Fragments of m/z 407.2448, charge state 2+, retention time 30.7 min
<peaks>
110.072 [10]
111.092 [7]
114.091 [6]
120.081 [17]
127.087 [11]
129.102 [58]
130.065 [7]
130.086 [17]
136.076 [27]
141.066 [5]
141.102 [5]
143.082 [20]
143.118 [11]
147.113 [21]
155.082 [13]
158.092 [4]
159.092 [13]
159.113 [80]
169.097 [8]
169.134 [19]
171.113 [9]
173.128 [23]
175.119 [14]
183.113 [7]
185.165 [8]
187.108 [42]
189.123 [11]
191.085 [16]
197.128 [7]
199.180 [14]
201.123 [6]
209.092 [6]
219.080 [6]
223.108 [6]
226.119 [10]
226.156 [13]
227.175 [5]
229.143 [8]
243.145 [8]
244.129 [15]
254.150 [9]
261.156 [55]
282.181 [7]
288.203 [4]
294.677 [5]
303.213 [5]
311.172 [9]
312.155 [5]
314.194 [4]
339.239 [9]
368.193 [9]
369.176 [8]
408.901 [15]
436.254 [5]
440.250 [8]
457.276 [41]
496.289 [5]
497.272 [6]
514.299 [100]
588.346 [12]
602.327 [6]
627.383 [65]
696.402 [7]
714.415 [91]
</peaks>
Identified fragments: 147.113: y1 | 261.156: y2 | 457.276: y4 | 229.143: y4++ | 514.299: y5 | 627.383: y6 | 314.194: y6++ | 714.415: y7 | 187.108: b2 | 129.102: y1-H2O | 130.086: y1-NH3 | 243.145: y2-H2O | 244.129: y2-NH3 | 440.250: y4-NH3 | 497.272: y5-NH3 | 696.402: y7-H2O | 169.097: b2-H2O | 282.181: b3-H2O | 436.254: b5-H2O | 159.113: a2 | 127.087: internal-GP-CO | 143.118: internal-LG-CO | 155.082: internal-GP | 169.134: internal-PV-CO | 171.113: internal-LG | 173.128: internal-SL-CO | 183.113: internal-SL-H2O | 197.128: internal-PV | 201.123: internal-SL | 254.150: internal-GPV | 311.172: internal-PVN | 368.193: internal-GPVN
Putative peptide: VSLGPVNK
Estimated probability: 99%
Other possibilities: none in contention
Chemical formula: C36H64N10O11 | Precursor mass error: -0.7 ppm | Bonds covered: 6 of 7 | Observed mass: 812.475 Da

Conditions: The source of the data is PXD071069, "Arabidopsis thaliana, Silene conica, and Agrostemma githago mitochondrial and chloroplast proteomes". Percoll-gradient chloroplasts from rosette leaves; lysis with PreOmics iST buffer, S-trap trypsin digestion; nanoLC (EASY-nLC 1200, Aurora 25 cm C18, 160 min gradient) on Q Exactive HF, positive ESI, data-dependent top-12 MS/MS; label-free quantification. The sample: organism: Arabidopsis thaliana; strain: Col-0; material: purified chloroplasts from rosette leaves; time: about 9 weeks after sowing; medium: potting mix, short day (10 h light); extract: PreOmics iST lysis, S-trap tryptic digest. Proteolysis: trypsin. Run on Q Exactive HF, fragmented with HCD.